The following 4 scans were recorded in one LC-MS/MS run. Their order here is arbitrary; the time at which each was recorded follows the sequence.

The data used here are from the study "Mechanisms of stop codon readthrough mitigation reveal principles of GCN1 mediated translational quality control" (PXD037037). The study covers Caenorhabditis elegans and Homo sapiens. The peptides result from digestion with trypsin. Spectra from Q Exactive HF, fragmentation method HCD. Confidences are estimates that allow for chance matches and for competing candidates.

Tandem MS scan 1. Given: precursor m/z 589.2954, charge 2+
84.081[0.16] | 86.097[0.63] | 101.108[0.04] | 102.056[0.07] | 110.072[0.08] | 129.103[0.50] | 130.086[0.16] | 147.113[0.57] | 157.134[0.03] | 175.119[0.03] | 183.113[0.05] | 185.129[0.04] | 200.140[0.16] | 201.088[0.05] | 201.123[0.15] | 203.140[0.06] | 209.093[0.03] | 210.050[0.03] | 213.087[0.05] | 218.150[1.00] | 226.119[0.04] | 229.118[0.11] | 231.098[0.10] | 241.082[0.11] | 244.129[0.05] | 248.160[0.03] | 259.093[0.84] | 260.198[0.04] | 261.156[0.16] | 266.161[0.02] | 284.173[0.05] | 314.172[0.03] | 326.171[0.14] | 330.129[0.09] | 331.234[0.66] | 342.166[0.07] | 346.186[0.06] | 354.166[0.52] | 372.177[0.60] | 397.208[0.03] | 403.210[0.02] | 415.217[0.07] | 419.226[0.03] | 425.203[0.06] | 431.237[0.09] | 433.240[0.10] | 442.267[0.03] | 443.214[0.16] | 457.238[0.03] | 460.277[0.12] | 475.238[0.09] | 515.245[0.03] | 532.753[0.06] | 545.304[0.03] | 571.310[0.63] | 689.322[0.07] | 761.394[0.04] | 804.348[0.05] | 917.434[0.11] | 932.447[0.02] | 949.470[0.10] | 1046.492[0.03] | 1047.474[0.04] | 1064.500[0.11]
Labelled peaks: y1 at 147.113 | y2 at 261.156 | y7 at 761.394 | y9 at 949.470 | y9(2+) at 475.238 | y10 at 1064.500 | y10(2+) at 532.753 | b2 at 229.118 | b9 at 917.434 | y1-18 at 129.103 | y1-17 at 130.086 | y2-17 at 244.129 | y9-17 at 932.447 | y10-18 at 1046.492 | y10-17 at 1047.474 | a2 at 201.123 | Imm-K-17 at 84.081 | Imm-L/I at 86.097 | Imm-K at 101.108
Best match: IDSTTRAGDNK, 0.98
Recorded at 9.7 min

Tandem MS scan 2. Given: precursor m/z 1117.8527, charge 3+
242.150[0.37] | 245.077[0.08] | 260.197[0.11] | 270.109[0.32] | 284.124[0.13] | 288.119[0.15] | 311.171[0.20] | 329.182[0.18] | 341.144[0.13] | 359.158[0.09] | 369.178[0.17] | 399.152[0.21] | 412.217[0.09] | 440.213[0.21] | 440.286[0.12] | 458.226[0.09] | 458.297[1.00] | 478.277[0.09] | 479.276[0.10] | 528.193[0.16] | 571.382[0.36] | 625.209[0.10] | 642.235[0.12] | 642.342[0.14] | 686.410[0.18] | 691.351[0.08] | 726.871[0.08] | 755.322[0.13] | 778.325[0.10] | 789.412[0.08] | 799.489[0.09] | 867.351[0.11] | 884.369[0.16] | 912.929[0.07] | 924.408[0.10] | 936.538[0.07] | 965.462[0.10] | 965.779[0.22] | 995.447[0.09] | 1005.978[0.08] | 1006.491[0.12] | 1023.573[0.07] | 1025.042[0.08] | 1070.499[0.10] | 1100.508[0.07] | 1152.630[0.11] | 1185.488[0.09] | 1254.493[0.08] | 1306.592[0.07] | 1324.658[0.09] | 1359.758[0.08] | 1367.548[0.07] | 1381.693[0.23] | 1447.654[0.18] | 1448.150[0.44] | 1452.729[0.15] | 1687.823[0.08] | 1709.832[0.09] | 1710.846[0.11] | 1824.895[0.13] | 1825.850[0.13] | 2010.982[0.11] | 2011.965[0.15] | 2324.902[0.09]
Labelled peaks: y2 at 260.197 | y4 at 458.297 | y5 at 571.382 | y6 at 686.410 | y7 at 799.489 | y8 at 936.538 | y9 at 1023.573 | y10 at 1152.630 | y12 at 1324.658 | y13 at 1381.693 | y13(2+) at 691.351 | y14 at 1452.729 | y14(2+) at 726.871 | y16 at 1709.832 | y17(2+) at 912.929 | y19 at 2010.982 | y19(2+) at 1005.978 | y20(2+) at 1070.499 | b3 at 242.150 | b4 at 329.182 | b5 at 458.226 | y4-18 at 440.286 | b4-18 at 311.171 | b5-18 at 440.213 | int. DE at 245.077 | int. ASE-18 at 270.109 | int. PAD at 284.124 | int. ASE at 288.119 | int. PADD at 399.152 | int. PADDE at 528.193 | int. PADDEN at 642.235 | y16+i at 1710.846
Best match: AVASEPADDENLESVDEQAGGDESHIDIPTLK, 0.99
Recorded at 126.0 min

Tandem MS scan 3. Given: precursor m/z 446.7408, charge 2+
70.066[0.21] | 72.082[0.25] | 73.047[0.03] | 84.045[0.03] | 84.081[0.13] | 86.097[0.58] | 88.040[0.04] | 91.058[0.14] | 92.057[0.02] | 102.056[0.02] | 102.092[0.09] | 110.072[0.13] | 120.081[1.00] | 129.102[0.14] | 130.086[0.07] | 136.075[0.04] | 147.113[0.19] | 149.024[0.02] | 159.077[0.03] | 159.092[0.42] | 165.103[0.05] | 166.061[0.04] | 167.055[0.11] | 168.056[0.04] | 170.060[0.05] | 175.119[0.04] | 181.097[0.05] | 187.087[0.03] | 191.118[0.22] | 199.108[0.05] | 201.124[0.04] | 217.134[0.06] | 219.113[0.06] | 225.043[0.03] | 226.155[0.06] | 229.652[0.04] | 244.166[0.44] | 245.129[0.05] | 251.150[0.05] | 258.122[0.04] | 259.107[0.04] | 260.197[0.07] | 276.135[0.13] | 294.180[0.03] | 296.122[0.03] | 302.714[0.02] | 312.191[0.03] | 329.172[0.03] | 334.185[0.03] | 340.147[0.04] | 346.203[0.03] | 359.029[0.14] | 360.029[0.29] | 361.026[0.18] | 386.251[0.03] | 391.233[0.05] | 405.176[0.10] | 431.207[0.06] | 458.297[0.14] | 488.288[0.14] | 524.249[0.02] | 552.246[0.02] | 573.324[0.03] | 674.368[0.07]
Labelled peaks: y1 at 147.113 | y2 at 244.166 | y3 at 391.233 | y4 at 488.288 | y5 at 674.368 | b2 at 219.113 | y1-18 at 129.102 | y1-17 at 130.086 | y2-18 at 226.155 | y5-17(2+) at 329.172 | a2 at 191.118 | int. PF-28 at 217.134 | int. PF at 245.129 | int. AW at 258.122 | int. WPF at 431.207 | Imm-P at 70.066 | Imm-K-17 at 84.081 | Imm-F at 120.081 | Imm-W at 159.092
Best match: FAWPFPK, 0.98
Another precursor seems to contribute: FQEFVLDPTLK, charge 3, m/z 446.24; its peaks: y2 at 260.197 | b2 at 276.135 | b3 at 405.176 | y4 at 458.297 | b4 at 552.246 | y5 at 573.324
Recorded at 134.2 min

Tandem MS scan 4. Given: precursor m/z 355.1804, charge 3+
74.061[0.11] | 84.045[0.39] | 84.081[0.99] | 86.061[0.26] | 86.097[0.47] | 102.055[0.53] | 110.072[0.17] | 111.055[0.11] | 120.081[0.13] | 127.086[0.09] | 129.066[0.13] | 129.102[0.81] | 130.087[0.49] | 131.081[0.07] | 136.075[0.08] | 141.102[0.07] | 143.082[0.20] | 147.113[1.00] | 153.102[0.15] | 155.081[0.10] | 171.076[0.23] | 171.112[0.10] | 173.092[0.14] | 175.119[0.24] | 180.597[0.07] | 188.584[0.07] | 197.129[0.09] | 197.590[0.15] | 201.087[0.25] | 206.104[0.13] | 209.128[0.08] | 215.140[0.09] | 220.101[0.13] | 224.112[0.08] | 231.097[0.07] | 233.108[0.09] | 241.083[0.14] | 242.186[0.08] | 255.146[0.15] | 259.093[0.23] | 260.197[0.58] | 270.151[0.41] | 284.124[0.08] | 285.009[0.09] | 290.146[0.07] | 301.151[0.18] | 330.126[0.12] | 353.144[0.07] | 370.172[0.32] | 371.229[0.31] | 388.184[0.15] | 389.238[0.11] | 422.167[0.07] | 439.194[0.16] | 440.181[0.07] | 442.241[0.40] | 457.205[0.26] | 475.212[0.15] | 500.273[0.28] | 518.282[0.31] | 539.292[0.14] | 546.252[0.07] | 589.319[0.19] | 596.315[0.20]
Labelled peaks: y1 at 147.113 | y1(2+) at 74.061 | y2 at 260.197 | y3 at 389.238 | y4 at 518.282 | y5 at 589.319 | b3 at 301.151 | b4 at 388.184 | b5 at 475.212 | b6 at 546.252 | y1-18 at 129.102 | y1-17 at 130.087 | y2-18 at 242.186 | y3-18 at 371.229 | y4-18 at 500.273 | b3-17 at 284.124 | b4-18 at 370.172 | b5-18 at 457.205 | Imm-E-18 at 84.045 | Imm-K-17 at 84.081 | Imm-L/I at 86.097 | Imm-E at 102.055
Best match: KGDSSAEELK, 0.99
Recorded at 10.5 min